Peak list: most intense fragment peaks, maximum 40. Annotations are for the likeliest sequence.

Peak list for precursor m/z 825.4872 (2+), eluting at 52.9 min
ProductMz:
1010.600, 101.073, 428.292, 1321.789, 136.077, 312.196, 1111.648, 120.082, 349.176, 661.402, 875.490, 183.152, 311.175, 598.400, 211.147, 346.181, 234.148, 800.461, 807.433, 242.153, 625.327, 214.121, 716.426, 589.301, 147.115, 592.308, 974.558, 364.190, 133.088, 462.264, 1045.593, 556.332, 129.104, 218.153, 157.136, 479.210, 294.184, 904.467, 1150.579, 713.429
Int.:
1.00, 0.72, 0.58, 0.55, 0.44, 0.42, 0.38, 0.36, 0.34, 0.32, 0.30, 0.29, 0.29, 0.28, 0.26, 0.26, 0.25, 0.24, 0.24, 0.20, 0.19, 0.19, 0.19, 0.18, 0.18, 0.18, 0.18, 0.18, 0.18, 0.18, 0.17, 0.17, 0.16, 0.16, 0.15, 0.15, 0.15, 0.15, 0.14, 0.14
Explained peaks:
- 147.12: y1 +K
- 218.15: y2 +A
- 428.29: y4 +PL
- 598.40: y6 +GI
- 713.43: y7 +N(+0.98)
- 800.46: y8 +S
- 1010.60: y10 +PI
- 1111.65: y11 +T
- 556.33: y11²⁺
- 1321.79: y13 +PI
- 661.40: y13²⁺
- 129.10: y1-H2O
- 716.43: y14-H2O²⁺
- 311.18: b3-H2O
- 183.15: internal PI-CO
- 211.15: internal PI
- 294.18: internal PIT-H2O
- 312.20: internal PIT
- 101.07: Imm-Q
Proposed peptide: LSQPITPISN(+0.98)GIPLAK (near certain)
PTMs: deamidation on N10 | Calculated monoisotopic mass: 1648.9400 Da | Cleavages seen: 9 of 15 | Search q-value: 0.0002 | Precursor neutral mass: 1648.960 Da | Order taken from the database: L1-Q3, P4-I5, P7-I8, G11-I12, P13-L14

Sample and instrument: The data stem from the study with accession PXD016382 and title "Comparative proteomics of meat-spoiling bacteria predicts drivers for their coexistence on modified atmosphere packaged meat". Peptides were produced with trypsin as the protease. Spectra from Q Exactive HF-X, fragmentation method HCD.